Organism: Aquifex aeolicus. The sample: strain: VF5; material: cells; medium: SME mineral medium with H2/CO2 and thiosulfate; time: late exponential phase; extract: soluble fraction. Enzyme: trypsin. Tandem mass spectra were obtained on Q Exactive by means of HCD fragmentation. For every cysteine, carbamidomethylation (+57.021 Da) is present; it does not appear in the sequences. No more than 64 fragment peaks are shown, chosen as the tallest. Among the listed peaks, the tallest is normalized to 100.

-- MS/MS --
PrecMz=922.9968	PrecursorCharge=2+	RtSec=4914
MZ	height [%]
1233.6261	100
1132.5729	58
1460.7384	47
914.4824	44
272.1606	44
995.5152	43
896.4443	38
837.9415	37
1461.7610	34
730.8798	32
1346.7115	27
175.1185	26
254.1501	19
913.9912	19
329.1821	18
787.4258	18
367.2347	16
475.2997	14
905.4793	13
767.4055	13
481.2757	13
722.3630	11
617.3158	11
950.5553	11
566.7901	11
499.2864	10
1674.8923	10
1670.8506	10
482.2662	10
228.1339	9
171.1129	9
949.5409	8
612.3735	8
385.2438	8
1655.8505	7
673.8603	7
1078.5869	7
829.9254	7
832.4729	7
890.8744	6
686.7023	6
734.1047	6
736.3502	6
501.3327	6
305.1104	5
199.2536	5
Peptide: GITINITHVEYETAKR
Probability: 0.99
Alternative assignments: none
Mods: none
Error: -0.1 ppm
Share of listed intensity explained: 87%
Protein match: Elongation factor Tu (tufA, O66429)
Protein positions: 64-79
Neutral mass: 1843.979 Da
Order not shown by the fragments: G1-I2, Y11-E12, T13-K15
Ions assigned:
y10 1233.6261
y9 1132.5729
y12 1460.7384
parent-NH3++ 914.4824
b3 272.1606
y8 995.5152
y7 896.4443
y14++ 837.9415
y12++ 730.8798
y11 1346.7115
y1 175.1185
b3-H2O 254.1501
parent-H2O++ 913.9912
int(TIN) 329.1821
y13++ 787.4258
b4-H2O 367.2347
y4 475.2997
y6 767.4055
b5-H2O 481.2757
y12-NH3++ 722.3630
y10++ 617.3158
y9++ 566.7901
b5 499.2864
y14 1674.8923
b15 1670.8506
b5-NH3 482.2662
int(IN) 228.1339
b2 171.1129
b9 949.5409
b6 612.3735
b4 385.2438
y11++ 673.8603
b10 1078.5869
b8-H2O 832.4729